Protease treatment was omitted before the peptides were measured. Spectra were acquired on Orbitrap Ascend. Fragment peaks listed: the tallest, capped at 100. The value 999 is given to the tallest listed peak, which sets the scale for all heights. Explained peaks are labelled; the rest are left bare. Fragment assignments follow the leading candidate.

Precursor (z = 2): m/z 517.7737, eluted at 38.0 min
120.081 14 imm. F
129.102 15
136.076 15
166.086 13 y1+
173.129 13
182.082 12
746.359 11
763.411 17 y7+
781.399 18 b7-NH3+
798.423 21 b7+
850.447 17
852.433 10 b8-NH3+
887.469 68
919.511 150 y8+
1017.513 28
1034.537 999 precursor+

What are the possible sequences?
DRAIRGEAF
Match probability: 0.99
Alternative assignments: none close

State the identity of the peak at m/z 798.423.
Ion: b7+. m/z: 798.423. Corresponds to the first 7 residues (DRAIRGE), charge 1+.